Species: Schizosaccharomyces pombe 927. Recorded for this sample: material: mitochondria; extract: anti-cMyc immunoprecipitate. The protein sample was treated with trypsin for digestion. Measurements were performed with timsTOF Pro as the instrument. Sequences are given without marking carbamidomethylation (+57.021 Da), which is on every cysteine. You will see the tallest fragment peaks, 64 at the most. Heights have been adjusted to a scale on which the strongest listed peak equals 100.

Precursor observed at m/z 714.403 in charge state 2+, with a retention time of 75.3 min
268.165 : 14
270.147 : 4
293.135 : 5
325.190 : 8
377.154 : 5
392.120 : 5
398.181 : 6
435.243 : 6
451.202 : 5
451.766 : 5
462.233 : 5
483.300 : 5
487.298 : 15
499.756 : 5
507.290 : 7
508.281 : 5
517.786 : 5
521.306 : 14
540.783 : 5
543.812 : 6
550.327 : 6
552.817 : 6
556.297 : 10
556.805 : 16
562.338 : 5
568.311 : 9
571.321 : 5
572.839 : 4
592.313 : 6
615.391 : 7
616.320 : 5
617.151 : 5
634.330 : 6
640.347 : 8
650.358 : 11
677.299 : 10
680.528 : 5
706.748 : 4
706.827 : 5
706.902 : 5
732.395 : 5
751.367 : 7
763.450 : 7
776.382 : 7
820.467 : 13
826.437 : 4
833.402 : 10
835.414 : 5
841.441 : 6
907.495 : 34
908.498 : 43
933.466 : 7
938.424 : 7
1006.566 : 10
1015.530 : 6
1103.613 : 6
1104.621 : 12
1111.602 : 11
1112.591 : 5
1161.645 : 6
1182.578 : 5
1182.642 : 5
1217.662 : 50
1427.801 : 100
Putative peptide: PLGGPVSGLYQIAR (prob. 99%)
PTMs: none
Molecular formula: C65H106N18O18
Calculated mass: 1426.7932 Da
Source protein: Uncharacterized mitochondrial carrier P23A10.06 (SPBP23A10.06, Q9P7X9)
Location: 81-94
Organism: Schizosaccharomyces pombe
Observed mass: 1426.791 Da
Interpreted peaks:
1427.80 prec
1217.66 y12
907.50 y8
487.30 y4
521.31 b6
268.17 b3
820.47 y7
650.36 y5
1006.57 y9
325.19 b4
763.45 y6
1103.61 y10
462.23 internal GLYQ
1182.64 b12